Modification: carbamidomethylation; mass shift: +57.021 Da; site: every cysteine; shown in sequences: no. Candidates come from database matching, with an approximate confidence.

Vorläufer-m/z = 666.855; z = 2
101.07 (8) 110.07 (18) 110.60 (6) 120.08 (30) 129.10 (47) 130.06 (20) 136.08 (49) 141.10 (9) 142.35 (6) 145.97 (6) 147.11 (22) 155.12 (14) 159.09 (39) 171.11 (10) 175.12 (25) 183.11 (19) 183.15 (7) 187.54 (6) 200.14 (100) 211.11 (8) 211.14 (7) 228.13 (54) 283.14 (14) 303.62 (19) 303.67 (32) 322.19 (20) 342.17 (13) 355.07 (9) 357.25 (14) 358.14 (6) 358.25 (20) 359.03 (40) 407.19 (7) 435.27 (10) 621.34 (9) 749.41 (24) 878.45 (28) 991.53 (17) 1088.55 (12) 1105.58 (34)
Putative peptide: NLNLEQWLFR
How sure: confident
Intensity explained: 51%
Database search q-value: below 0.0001
Source protein: Magnesium transporter MRS2 homolog, mitochondrial (MRS2, Q9HD23)
Residues: 156-165
Stretches of unproven order: N1-L2
Marked peaks: imm. Q 101.07, imm. F 120.08, imm. W 159.09, y1 175.12, a2 200.14, b2-NH3 211.11, b2 228.13, y2 322.19, b3 342.17, y3 435.27, y4 621.34, y5 749.41, y6 878.45, y7 991.53, y8-NH3 1088.55, y8 1105.58

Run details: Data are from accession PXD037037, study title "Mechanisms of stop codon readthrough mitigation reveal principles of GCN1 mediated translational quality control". The study's record names Caenorhabditis elegans and Homo sapiens. Proteolysis was carried out with trypsin. Acquired on Q Exactive HF with HCD.